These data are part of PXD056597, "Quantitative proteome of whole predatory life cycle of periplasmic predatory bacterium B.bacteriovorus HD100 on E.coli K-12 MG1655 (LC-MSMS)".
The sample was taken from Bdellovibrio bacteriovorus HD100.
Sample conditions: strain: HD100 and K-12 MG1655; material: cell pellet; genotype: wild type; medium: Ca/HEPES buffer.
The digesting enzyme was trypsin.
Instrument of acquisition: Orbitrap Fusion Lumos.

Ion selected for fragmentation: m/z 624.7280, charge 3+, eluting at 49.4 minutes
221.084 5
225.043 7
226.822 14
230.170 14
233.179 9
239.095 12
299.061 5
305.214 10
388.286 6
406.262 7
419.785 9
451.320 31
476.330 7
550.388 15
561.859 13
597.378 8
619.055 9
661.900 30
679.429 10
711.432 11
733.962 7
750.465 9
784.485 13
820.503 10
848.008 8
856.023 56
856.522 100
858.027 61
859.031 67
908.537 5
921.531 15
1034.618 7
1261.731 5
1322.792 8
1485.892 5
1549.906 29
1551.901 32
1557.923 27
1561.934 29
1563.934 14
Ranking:
1. (+304.21)-TK(+304.21)LGNAEVK(+304.21) (0.99)
Mods: a TMTpro tag on the N-terminus, a TMTpro tag on K2 and a TMTpro tag on K9
Calculated mass: 1871.1662 Da
Precursor error: -2.1 ppm
Cleavages seen: 7 of 8
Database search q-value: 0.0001
Species: Bdellovibrio bacteriovorus
Order taken from the database: G4-N5
Peak annotations: 451.320 [y1 +K(+304.21)], 550.388 [y2 +V], 679.429 [y3 +E], 750.465 [y4 +A], 921.531 [y6 +GN], 1034.618 [y7 +L], 733.962 [y8 2+ +K(+304.21)], 406.262 [b1 +(+304.21)-T], 419.785 [b2 2+ +K(+304.21)], 476.330 [b3 2+ +L], 561.859 [b5 2+ +GN], 597.378 [b6 2+ +A], 1322.792 [b7 +E], 661.900 [b7 2+], 711.432 [b8 2+ +V], 619.055 [p-NH3 3+], 305.214 [whole tag]